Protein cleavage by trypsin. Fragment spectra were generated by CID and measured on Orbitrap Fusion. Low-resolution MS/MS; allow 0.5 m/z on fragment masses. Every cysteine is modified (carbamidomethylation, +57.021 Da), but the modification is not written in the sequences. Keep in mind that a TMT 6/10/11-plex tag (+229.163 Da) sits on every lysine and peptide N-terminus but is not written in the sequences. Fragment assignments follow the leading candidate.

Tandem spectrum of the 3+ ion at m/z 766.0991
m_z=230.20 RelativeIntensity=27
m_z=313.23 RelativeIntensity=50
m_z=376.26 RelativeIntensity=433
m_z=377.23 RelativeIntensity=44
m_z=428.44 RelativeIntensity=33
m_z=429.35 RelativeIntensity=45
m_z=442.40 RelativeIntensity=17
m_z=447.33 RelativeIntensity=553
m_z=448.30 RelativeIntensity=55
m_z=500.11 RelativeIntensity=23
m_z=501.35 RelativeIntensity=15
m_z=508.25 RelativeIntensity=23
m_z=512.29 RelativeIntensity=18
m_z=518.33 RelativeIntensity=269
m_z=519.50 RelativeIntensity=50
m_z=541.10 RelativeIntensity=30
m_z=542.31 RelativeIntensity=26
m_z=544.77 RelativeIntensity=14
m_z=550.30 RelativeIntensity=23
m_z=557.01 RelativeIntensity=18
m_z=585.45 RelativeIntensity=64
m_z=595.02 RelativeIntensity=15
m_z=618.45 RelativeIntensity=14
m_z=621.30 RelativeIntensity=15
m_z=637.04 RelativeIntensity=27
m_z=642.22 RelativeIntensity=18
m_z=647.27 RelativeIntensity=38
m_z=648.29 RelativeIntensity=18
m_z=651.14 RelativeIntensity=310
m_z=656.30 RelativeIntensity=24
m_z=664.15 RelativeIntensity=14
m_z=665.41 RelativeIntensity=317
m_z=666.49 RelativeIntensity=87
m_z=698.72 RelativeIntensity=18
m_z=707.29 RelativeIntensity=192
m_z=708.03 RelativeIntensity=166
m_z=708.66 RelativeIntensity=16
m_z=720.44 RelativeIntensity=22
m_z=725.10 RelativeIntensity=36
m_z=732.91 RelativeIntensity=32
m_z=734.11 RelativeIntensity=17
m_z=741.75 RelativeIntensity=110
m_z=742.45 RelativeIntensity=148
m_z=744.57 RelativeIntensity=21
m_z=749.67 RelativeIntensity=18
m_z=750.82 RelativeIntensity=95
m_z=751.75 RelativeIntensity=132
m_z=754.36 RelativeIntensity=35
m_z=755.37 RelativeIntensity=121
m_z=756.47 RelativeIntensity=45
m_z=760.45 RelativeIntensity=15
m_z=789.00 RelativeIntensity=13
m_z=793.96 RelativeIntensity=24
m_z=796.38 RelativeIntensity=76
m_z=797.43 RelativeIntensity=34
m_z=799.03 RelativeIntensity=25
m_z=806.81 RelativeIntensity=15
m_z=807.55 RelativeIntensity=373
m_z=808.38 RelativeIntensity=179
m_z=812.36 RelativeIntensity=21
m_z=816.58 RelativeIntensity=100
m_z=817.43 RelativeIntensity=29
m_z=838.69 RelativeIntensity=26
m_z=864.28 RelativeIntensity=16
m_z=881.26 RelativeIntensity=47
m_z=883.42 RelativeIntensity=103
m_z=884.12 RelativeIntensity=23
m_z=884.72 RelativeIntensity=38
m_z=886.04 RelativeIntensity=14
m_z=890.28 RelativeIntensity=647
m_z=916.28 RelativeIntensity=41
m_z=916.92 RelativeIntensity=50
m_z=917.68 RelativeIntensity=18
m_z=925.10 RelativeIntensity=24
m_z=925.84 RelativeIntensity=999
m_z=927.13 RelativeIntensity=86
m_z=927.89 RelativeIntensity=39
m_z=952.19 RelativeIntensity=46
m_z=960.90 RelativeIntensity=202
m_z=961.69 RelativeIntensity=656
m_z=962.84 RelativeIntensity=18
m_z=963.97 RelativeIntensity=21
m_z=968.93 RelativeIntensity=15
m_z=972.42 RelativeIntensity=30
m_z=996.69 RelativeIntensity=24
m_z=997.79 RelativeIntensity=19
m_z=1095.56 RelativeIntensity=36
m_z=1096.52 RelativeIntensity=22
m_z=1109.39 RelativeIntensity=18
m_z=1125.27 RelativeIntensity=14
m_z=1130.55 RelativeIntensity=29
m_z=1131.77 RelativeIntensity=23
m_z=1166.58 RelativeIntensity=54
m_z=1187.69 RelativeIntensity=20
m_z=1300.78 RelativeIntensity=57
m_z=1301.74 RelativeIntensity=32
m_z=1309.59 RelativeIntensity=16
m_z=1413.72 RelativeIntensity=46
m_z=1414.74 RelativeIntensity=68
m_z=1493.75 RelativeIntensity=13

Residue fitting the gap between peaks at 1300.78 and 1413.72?
Delta = 112.94; match: leucine or isoleucine (L/I) (residue mass 113.08).

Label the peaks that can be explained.
376.26 [y1], 377.23 [y1 isotope], 429.35 [y2-18], 447.33 [y2], 448.30 [y2 isotope], 518.33 [y3], 519.50 [y3 isotope], 651.14 [b11^2], 656.30 [b4], 665.41 [y4], 666.49 [y4 isotope], 707.29 [b12^2], 750.82 [b13^2], 755.37 [b5], 756.47 [b5 isotope], 796.38 [y5], 797.43 [y5 isotope], 807.55 [b14-18^2], 816.58 [b14^2], 883.42 [y6], 890.28 [b15^2], 925.84 [b16^2], 960.90 [b17^2], 972.42 [b7], 996.69 [y7], 997.79 [y7 isotope], 1130.55 [b9], 1166.58 [y9], 1187.69 [b10], 1300.78 [b11], 1301.74 [b11 isotope], 1413.72 [b12]

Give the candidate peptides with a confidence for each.
VVLDVGCGTGILSMFAAK
Certainty: secure, 99%
Alternatives: none